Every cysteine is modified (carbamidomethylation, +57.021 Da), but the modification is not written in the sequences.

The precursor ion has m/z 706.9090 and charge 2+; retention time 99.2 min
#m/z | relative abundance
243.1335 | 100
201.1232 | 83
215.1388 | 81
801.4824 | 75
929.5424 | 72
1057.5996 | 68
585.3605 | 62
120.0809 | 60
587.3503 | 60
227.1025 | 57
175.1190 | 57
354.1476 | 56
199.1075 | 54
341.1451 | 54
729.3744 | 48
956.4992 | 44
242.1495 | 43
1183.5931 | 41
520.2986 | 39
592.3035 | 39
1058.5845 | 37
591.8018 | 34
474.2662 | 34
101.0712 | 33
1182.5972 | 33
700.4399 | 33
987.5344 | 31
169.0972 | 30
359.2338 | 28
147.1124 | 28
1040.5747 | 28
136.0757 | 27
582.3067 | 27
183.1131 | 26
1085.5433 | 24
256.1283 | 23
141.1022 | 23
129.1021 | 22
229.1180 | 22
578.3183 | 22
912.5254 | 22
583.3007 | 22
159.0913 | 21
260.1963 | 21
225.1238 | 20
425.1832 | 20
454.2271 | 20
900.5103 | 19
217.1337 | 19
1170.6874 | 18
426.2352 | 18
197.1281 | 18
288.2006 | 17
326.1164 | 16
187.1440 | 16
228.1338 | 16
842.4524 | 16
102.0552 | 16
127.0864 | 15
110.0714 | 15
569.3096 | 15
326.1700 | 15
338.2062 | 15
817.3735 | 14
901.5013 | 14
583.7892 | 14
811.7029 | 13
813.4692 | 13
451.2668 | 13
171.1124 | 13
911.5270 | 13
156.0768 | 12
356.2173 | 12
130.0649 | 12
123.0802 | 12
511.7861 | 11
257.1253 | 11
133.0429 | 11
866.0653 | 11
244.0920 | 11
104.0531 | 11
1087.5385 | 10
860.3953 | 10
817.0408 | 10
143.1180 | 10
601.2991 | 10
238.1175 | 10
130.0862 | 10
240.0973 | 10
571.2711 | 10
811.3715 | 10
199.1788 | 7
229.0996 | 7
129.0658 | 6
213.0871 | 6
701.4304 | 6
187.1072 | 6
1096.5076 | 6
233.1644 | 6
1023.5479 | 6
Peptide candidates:
1. ELIQQTIIDALR (99%)
PTMs: none
Formula: C62H109N17O20
Explained intensity: 31%
From protein: Uncharacterized protein (GL50803_004266, A8BUI2)
Species: Giardia intestinalis
Peak annotations:
imm(Q)	101.0712
a1+	102.0552
y1+	175.1190
a2+	215.1388
b2-H2O+	225.1238
b2+	243.1335
y2+	288.2006
b3-H2O+	338.2062
b3+	356.2173
y4+	474.2662
y9-H2O++	520.2986
y5+	587.3503
y6+	700.4399
y7+	801.4824
y8-H2O+	911.5270
y8+	929.5424
y9-NH3+	1040.5747
y9+	1057.5996
y10+	1170.6874

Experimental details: Taxon: Giardia lamblia ATCC 50803. Conditions of this sample: material: trophozoite cells; medium: TYI-S-33; strain: WB-C6; genotype: parental, metronidazole sensitive. For digestion, trypsin was used. Acquisition details: instrument Q Exactive Plus, fragmentation HCD.